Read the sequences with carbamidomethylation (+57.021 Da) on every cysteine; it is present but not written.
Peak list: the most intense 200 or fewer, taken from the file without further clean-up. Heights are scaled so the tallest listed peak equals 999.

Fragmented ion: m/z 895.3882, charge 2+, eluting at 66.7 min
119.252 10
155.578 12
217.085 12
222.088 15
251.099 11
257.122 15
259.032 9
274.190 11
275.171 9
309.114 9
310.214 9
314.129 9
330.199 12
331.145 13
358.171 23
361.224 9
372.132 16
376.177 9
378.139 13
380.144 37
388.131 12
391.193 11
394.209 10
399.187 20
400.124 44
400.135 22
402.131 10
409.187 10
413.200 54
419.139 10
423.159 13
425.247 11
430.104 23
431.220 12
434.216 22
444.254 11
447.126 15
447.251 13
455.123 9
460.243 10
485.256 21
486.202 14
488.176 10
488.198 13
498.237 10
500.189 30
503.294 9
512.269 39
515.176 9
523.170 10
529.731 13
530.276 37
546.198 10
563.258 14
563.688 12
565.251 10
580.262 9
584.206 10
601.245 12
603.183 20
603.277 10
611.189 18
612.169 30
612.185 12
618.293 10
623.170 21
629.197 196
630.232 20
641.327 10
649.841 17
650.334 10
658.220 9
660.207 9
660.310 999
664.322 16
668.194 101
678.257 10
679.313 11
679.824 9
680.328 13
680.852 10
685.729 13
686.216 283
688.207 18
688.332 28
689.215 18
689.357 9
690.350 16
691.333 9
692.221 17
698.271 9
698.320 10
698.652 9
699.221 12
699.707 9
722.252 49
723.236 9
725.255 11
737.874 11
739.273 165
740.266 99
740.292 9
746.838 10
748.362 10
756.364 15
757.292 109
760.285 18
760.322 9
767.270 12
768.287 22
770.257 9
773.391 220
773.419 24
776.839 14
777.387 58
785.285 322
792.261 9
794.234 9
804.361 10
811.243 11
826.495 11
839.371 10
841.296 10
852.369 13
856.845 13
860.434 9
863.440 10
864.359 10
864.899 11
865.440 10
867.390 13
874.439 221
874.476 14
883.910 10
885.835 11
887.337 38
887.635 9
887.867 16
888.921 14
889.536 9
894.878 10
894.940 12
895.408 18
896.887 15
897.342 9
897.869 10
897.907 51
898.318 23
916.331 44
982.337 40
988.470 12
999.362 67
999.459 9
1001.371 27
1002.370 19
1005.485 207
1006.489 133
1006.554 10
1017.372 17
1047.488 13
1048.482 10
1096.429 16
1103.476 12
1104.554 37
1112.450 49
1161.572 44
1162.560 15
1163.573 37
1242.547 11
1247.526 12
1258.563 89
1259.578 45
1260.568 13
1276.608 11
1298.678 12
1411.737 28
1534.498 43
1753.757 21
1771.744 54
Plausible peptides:
  (-17.03)-QQCNDGVMTLPECVR [confident]
Modifications: cyclisation to pyroglutamate on the N-terminus; Chemical formula: C71H116N22O26S3; Precursor neutral mass: 1788.762 Da
Ions assigned: 222.088 b2-H2O, 274.190 y2, 372.132 a3, 400.124 b3, 434.216 y3, 447.126 int. CNDG, 486.202 int. PECV, 563.258 y4, 611.189 b5-H2O, 612.169 b5-NH3, 629.197 b5, 658.220 a6, 660.310 y5, 686.216 b6, 756.364 y6-NH3, 757.292 a7, 767.270 b7-H2O, 773.391 y6, 785.285 b7, 874.439 y7, 898.318 b8-H2O, 916.331 b8, 999.362 b9-H2O, 1005.485 y8, 1006.489 y8 iso1, 1017.372 b9, 1104.554 y9, 1112.450 b10-H2O, 1161.572 y10, 1276.608 y11

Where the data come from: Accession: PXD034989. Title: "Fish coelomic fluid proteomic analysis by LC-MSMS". Digestion of the proteins employed trypsin. For these measurements the instrument was timsTOF Pro.